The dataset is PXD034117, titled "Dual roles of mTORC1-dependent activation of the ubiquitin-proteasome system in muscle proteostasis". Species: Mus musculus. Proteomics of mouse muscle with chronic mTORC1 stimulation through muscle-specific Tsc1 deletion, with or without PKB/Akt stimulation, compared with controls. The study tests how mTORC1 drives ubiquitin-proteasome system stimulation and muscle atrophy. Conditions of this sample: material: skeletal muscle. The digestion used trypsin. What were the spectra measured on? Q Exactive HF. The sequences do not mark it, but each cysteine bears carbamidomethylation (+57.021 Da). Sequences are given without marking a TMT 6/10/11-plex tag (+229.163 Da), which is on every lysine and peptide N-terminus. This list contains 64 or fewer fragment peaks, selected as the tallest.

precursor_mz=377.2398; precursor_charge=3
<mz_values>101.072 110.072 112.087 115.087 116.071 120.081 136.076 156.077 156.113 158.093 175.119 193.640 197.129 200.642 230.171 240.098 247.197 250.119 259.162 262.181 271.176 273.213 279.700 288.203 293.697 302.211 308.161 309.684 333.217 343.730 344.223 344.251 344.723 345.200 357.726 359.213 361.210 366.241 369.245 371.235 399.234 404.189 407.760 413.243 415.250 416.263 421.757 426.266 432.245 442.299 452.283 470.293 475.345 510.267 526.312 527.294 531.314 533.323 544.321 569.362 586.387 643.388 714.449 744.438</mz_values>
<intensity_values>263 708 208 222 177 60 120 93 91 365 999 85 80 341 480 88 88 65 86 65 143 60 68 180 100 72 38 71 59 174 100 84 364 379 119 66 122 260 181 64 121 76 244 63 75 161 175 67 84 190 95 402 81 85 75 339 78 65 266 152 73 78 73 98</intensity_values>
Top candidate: RTVQQLR, 99%
Error: +4.0 ppm | Share of listed intensity explained: 48% | Backbone bonds with an ion: 6 of 6 | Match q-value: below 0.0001 | Measured neutral mass: 1128.698 Da | Stretches of unproven order: none
Labelled peaks:
y1 175.119
cleaved tag 230.171
b2-NH3 470.293
y1-NH3 158.093
y4-NH3 527.294
y4 544.321
immonium Q 101.072
immonium R-NH3 112.087
y2 288.203
b5(2+) 421.757
y3 416.263
b3-NH3 569.362
y2-NH3 271.176
y3-NH3 399.234
b4(2+) 357.726
b3(2+) 293.697
y6 744.438
b1(2+) 193.640
y5 643.388
y4-H2O 526.312
b3 586.387
b4 714.449
parent-H2O(3+) 371.235
b5-NH3(2+) 413.243